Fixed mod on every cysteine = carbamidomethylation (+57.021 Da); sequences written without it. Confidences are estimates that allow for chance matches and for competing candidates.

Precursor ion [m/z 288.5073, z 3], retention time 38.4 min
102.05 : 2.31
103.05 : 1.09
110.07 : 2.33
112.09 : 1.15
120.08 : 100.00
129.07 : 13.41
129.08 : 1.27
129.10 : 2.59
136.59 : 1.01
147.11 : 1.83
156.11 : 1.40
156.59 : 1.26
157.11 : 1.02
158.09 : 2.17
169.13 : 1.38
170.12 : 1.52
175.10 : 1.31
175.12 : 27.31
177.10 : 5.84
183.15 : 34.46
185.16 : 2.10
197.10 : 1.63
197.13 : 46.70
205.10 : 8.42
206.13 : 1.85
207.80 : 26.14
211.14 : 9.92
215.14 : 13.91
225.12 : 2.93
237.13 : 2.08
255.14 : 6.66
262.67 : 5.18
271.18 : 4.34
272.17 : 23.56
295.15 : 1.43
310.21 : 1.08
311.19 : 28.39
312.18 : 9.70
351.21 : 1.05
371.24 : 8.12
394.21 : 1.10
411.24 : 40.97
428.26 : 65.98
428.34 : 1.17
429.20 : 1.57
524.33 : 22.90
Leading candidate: EIPIVHR
Conf.: 98%
Molecular formula: C39H66N12O10 | Calculated monoisotopic mass: 862.5025 Da | Backbone bonds with an ion: 5 of 6 | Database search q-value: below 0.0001 | Observed mass: 862.500 Da | Order not fixed by the main ion series: E1-I2
Ions assigned: {"y1": 175.12, "y2": 312.18, "y2(2+)": 156.59, "y3": 411.24, "y3(2+)": 206.13, "y4": 524.33, "y4(2+)": 262.67, "y5(2+)": 311.19, "y5(3+)": 207.80, "y1-18": 157.11, "y1-17": 158.09, "y2-17": 295.15, "y3-17": 394.21, "b2-18": 225.12, "a1": 102.05, "a2": 215.14, "internal PIV": 310.21, "H immonium": 110.07, "R-17 immonium": 112.09}

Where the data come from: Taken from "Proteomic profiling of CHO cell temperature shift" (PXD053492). Taxonomy: Cricetulus griseus. Recorded for this sample: strain: CHO-K1 (monoclonal antibody producing); material: cells; medium: SFM-II; treatment: temperature shift to 31 °C. The protein sample was treated with trypsin for digestion. The instrument in this experiment was Orbitrap Eclipse; ions were fragmented by HCD.